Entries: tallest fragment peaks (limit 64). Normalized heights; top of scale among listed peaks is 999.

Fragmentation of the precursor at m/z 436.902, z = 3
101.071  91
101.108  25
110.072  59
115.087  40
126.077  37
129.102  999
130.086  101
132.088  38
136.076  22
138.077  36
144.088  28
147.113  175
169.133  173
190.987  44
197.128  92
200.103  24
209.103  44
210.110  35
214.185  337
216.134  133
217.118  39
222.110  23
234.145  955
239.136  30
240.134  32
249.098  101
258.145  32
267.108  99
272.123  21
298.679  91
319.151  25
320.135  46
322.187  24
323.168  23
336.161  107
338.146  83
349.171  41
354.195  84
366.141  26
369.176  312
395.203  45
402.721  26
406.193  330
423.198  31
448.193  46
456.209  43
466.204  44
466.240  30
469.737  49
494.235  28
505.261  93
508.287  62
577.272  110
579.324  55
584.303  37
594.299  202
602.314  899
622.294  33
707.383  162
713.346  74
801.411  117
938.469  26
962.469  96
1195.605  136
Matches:
1. IKEHAQPVGDSK (high, 99%)
Formula: C56H93N17O19
Calculated mass: 1307.6834 Da
Share of listed intensity explained: 80%
Backbone bonds with an ion: 10 of 11
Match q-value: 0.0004
Taxon: Synechocystis sp.
Precursor neutral mass: 1307.684 Da
Order not shown by the fragments: K2-E3
Interpreted peaks:
101.071 imm. Q
101.108 imm. K
110.072 imm. H
129.102 y1-18
130.086 y1-17
147.113 y1
169.133 int PV-28
197.128 int PV
200.103 int AQ
209.103 int HA
216.134 y2-18
217.118 y2-17
234.145 y2
240.134 int KE-18
249.098 int EH-18
258.145 int KE
267.108 int EH
272.123 int VGD
320.135 int EHA-18
338.146 int EHA
349.171 y3
354.195 b6(2+)
369.176 int PVGD
395.203 int KEH
402.721 b7(2+)
406.193 y4
456.209 int PVGDS
466.204 int EHAQ
466.240 int KEHA
469.737 y9(2+)
505.261 y5
508.287 b4
579.324 b5
584.303 y6-18
602.314 y6
707.383 b6
713.346 y7-17
801.411 y8
938.469 y9
1195.605 y11

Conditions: Species of origin: Synechocystis sp. PCC 6803. The sample: strain: PCC 6803 wild type; material: cells; genotype: wild type carrying rhamnose-inducible FLAG-tagged protein plasmid; medium: CD medium, high-density cultivation; time: 24 h after rhamnose induction; extract: anti-FLAG co-immunoprecipitation eluate. Digestion was done with trypsin. Measurements were performed with Q Exactive HF as the instrument. Fragment m/z values are singly charged equivalents where a charge could be assigned, and as recorded otherwise.